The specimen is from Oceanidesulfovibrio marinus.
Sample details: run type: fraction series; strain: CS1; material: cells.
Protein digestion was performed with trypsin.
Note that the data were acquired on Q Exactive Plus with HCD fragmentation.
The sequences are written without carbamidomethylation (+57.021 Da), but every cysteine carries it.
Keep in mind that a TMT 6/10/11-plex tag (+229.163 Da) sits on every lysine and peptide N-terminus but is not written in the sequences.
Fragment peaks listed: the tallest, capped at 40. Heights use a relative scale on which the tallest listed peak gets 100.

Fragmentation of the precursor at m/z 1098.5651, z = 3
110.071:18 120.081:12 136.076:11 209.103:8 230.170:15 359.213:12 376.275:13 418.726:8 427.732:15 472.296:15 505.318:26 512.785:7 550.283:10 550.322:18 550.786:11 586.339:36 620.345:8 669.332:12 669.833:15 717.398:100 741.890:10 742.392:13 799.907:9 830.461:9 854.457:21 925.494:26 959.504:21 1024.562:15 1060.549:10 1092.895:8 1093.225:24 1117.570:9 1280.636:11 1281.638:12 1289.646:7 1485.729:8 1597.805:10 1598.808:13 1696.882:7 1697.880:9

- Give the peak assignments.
  110.071 H immonium, 120.081 F immonium, 136.076 Y immonium, 209.103 internal AH, 230.170 tag ion, 359.213 b1, 376.275 y1, 418.726 y5-H2O++, 427.732 y5++, 472.296 b2, 505.318 y2, 512.785 y7++, 586.339 b3, 620.345 y3, 717.398 y4, 741.890 y12++, 742.392 y12++ iso1, 830.461 b5, 854.457 y5, 925.494 y6, 959.504 b6, 1024.562 y7, 1060.549 b7, 1092.895 precursor-NH3+++, 1093.225 precursor-NH3+++ iso1, 1117.570 b8, 1280.636 b9, 1281.638 b9 iso1, 1597.805 b12, 1598.808 b12 iso1, 1696.882 b13, 1697.880 b13 iso1

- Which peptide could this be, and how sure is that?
  EINPFETGYGFLVDNSGSIVAHPDEK (high)

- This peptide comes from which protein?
  HAMP domain-containing protein (E8L03_16170, A0ABX6NJH4), residues 216 to 241 (not unique: other genes encoding it, 1).

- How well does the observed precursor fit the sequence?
  The m/z calculates to 1098.5625, so the error is +2.3 ppm.

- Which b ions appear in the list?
  b1, b2, b3, b5, b6, b7, b8, b9, b12 and b13.

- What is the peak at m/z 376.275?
  It is y1 at m/z 376.275: the last residue (K), charge 1+.